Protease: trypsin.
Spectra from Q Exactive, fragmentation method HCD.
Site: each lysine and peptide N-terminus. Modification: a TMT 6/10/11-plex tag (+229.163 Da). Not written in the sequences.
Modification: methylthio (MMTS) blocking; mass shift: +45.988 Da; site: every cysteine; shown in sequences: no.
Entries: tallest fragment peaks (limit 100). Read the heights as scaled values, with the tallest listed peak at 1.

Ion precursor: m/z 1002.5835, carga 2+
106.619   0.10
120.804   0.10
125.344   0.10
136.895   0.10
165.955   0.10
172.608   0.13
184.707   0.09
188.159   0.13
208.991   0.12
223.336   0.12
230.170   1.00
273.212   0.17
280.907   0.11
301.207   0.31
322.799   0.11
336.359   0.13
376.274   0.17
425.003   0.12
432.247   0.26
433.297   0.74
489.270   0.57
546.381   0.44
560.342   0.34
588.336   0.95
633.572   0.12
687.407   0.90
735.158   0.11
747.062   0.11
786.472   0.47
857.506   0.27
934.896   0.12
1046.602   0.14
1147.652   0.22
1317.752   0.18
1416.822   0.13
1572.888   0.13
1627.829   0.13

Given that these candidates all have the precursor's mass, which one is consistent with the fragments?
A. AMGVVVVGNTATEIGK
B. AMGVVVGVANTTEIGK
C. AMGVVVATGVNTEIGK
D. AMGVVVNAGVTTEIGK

Candidate C. Matched b and y ions by option: 12 for A, 12 for B, 14 for C and 12 for D.

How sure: 99%
Marked peaks:
230.170: tag ion
273.212: a1
301.207: b1
376.274: y1
432.247: b2
433.297: y2
489.270: b3
546.381: y3
560.342: a4
588.336: b4
687.407: b5
786.472: b6
857.506: b7
1046.602: y8
1147.652: y9
1317.752: y11
1416.822: y12